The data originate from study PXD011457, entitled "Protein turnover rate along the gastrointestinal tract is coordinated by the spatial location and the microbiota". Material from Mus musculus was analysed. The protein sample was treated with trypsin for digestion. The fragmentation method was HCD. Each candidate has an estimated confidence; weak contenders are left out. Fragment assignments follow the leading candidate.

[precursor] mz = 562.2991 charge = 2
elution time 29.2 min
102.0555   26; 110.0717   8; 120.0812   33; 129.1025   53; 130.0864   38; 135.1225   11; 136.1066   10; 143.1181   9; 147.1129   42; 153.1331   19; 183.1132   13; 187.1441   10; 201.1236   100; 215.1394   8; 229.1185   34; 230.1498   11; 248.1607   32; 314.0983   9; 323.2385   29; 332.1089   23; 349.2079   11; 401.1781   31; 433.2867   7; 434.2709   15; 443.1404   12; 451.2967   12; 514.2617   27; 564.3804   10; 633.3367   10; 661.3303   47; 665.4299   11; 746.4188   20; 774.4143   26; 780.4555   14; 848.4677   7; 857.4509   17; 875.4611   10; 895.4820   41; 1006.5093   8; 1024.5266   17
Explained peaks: a2 201.1236 | y8 895.4820 | b2 229.1185 | y3 323.2385 | Imm-E 102.0555 | internal-DDT 332.1089 | y1 153.1331 | y9 1024.5266 | y4-NH3 434.2709 | y7 780.4555 | y4 451.2967 | y6 665.4299 | y1-H2O 135.1225 | y1-NH3 136.1066 | y5 564.3804 | internal-DDT-H2O 314.0983 | y9-H2O 1006.5093 | y4-H2O 433.2867
Call: VEDDTLQGLK(+6) (very high)
Elemental formula: C41[13C]6H80N12O19 | Mass error: -2.4 ppm | Share of listed intensity explained: 46% | Backbone bonds with an ion: 8 of 9 | From protein: Very long-chain specific acyl-CoA dehydrogenase, mitochondrial (Acadvl, P50544) | Precursor neutral mass: 1122.584 Da